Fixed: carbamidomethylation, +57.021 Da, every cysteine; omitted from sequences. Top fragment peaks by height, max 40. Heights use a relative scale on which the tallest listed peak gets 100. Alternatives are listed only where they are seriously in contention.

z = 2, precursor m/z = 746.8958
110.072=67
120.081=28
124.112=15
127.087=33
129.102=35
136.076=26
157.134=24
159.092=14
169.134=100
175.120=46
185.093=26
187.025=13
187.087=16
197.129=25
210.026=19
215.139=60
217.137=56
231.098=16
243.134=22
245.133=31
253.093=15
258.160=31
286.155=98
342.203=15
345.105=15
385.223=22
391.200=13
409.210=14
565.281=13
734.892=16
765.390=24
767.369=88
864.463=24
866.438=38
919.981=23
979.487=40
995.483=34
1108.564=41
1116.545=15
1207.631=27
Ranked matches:
  VWVLEVPSASYSR: almost certain, 99%
Modifications: none; Molecular formula: C69H105N17O20; Share of listed intensity explained: 37%; Neutral mass: 1491.777 Da; Order taken from the database: V1-W2, P7-S12
Assignments: b(2)+ (286.155), y(7)+ (767.369), y(1)+ (175.120), y(10)+ (1108.564), y(8)+ (866.438), y(9)+ (995.483), a(2)+ (258.160), y(11)+ (1207.631), Imm-Y (136.076), b(3)+ (385.223), internal-VLE (342.203), Imm-W (159.092)

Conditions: Origin (species): Toxoplasma gondii RH. The study looks for proteins that interact with the Toxoplasma gondii guanylate cyclase (GC) complex using BioID proximity labeling. Tachyzoites expressing endogenously tagged GC-BirA-3HA and parental untagged tachyzoites were labeled with biotin, and biotinylated proteins were captured on streptavidin beads and identified by LC-MS/MS, with two biological replicates per line. Sample conditions: strain: RH; material: tachyzoites (purified from human foreskin fibroblasts); treatment: biotin 160 µM; time: 18 h; medium: D10 medium on human foreskin fibroblasts; extract: streptavidin pull-down of biotinylated proteins, on-bead trypsin digest. The digestion used trypsin. Tandem mass spectra were obtained on Q Exactive.